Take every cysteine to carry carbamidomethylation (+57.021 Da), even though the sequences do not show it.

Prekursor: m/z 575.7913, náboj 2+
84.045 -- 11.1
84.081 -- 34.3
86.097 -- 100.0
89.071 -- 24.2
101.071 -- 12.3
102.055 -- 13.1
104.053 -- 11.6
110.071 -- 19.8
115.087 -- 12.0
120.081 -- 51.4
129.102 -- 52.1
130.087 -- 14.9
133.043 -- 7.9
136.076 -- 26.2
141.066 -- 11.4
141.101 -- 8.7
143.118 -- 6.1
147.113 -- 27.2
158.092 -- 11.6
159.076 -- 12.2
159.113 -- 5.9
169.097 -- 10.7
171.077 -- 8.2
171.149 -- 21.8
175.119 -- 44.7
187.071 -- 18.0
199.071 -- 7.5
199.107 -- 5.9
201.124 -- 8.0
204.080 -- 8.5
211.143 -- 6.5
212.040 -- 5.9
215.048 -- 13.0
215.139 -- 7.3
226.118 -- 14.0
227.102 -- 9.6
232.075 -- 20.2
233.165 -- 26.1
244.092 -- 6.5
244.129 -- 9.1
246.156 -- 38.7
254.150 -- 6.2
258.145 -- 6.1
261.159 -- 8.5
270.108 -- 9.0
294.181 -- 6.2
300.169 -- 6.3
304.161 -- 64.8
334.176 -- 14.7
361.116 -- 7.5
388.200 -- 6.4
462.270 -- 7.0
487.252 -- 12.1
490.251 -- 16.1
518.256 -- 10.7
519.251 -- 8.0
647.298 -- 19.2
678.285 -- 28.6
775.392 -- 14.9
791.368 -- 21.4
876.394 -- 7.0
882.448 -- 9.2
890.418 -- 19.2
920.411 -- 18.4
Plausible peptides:
#1 LFDKEVDER (confidence 99%)
Formula: C50H79N13O18
Bond coverage: 7 of 8
Peaks accounted for:
* 175.119 = y1
* 304.161 = y2
* 518.256 = y4
* 647.298 = y5
* 775.392 = y6
* 388.200 = y6^2
* 890.418 = y7
* 519.251 = y8^2
* 261.159 = b2
* 158.092 = y1-17
* 487.252 = b4-17
* 244.129 = b4-17^2
* 233.165 = a2
* 84.045 = immonium E-18
* 84.081 = immonium K-17
* 86.097 = immonium L/I
* 102.055 = immonium E
* 120.081 = immonium F
Further peaks fit a co-eluting peptide: ACELGMEDAR (2+, m/z 576.25): b2 232.075, y2 246.156, b3 361.116, y6 678.285, y7 791.368, y8 920.411

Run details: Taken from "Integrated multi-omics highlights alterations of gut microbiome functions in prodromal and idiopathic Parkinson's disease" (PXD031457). Sample conditions: organism: human gut metagenome; material: feces. Digest: trypsin. MS/MS acquired on Q Exactive HF.